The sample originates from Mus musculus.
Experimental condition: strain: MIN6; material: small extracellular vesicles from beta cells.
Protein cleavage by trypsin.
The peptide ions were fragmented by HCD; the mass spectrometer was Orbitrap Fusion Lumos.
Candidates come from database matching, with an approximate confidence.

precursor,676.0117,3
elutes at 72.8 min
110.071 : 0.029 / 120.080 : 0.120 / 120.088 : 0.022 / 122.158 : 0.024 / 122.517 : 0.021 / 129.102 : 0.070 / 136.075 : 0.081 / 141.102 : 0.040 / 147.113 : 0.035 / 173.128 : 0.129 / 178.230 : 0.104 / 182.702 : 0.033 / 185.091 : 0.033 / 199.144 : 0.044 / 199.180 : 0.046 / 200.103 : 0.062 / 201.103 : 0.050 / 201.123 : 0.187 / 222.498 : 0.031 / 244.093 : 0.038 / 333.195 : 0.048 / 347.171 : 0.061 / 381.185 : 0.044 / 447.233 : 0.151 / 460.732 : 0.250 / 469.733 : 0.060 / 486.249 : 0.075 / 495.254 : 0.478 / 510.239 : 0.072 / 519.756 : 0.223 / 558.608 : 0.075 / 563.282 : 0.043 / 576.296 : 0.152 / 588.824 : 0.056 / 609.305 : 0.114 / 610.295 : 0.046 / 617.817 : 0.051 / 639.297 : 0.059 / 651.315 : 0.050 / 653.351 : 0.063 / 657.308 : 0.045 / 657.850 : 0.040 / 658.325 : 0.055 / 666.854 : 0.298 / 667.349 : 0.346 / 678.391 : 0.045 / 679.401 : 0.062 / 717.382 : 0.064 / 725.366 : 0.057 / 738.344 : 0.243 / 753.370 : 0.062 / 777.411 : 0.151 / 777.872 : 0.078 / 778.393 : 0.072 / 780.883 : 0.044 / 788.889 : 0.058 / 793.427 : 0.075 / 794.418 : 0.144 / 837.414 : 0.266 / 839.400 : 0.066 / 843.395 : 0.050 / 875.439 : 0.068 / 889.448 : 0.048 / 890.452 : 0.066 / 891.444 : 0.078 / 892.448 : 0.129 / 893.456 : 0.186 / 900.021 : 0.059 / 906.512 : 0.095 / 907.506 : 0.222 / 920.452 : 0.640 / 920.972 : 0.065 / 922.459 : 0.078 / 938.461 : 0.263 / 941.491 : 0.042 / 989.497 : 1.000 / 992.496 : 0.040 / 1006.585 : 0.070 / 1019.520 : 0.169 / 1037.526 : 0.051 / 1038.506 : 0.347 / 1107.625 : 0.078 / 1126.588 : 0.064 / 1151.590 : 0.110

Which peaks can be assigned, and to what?
110.071 H immonium | 129.102 y1-H2O | 147.113 y1 | 173.128 int VT-CO | 201.123 int VT | 333.195 y2 | 381.185 b4 | 460.732 b9-H2O^2 | 469.733 b9^2 | 486.249 y8-H2O^2 | 495.254 y8^2 | 510.239 b5 | 563.282 y4 | 609.305 b6 | 657.308 int PDTITE | 738.344 b7 | 777.411 y6 | 837.414 b8 | 892.448 y7 | 920.452 b9-H2O | 938.461 b9 | 941.491 y16^2 | 989.497 y8 | 1019.520 b10-H2O | 1037.526 b10

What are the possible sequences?
SGVHEVEVTVPDTITEWK, 99%